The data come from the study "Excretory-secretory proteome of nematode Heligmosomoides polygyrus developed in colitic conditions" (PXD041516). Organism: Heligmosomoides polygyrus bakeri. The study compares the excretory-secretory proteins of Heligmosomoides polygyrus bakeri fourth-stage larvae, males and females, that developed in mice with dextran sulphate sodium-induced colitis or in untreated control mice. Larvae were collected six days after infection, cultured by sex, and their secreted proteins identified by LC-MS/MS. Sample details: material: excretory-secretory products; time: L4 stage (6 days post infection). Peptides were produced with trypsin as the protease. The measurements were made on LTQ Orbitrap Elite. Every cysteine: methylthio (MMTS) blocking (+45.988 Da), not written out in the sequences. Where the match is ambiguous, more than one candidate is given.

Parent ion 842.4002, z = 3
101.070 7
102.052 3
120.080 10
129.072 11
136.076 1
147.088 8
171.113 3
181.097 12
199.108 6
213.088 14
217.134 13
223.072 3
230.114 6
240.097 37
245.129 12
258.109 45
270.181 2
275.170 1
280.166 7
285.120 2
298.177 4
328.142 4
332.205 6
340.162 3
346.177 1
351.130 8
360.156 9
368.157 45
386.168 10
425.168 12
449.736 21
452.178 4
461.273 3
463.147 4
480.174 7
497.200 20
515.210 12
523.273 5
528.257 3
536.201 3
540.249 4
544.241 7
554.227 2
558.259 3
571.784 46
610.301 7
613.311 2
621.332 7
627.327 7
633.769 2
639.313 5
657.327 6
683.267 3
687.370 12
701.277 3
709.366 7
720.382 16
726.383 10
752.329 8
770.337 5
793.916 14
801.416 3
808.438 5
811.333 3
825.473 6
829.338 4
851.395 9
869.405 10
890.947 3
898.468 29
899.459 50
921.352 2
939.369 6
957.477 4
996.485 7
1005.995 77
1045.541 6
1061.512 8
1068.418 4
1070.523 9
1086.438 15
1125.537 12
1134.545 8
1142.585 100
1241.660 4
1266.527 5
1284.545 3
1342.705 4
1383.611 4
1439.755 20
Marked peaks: y4 = 461.27, y6 = 687.37, y7 = 801.42, y8 = 898.47, y8^2 = 449.74, y9 = 1045.54, y9^2 = 523.27, y10 = 1142.59, y11 = 1241.66, y11^2 = 621.33, y12 = 1342.71, y13 = 1439.76, y13^2 = 720.38, y14^2 = 793.92, y17^2 = 957.48, y18^2 = 1006.00, y19^2 = 1070.52, y20^2 = 1134.55, b2 = 258.11, b3 = 386.17, b4 = 515.21, b8 = 939.37, b9 = 1086.44, b11 = 1284.55, b12 = 1383.61, y16-18^2 = 890.95, y19-18^2 = 1061.51, b2-18 = 240.10, b3-18 = 368.16, b4-18 = 497.20, b8-18 = 921.35, b9-18 = 1068.42, b11-18 = 1266.53, a2 = 230.11, internal-PT-28 = 171.11, internal-PT-18 = 181.10, internal-PT = 199.11, internal-PD = 213.09, internal-FP-28 = 217.13, internal-FP = 245.13, internal-PTV-18 = 280.17, internal-PTV = 298.18, internal-FPT = 346.18, internal-PDF = 360.16, internal-PDPD = 425.17, internal-PDFPT = 558.26, internal-PDFPTV = 657.33, imm. Q = 101.07, imm. F = 120.08
Possible identities:
1. EQQEPDPDFPTVPFPNPEEGKK | 0.99
Calculated monoisotopic mass: 2524.1758 Da
Error: +1.2 ppm
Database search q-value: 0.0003
Taxon: Heligmosomoides polygyrus
Measured neutral mass: 2524.179 Da
Order taken from the database: E1-Q2, D6-D8, P17-E18, E19-K22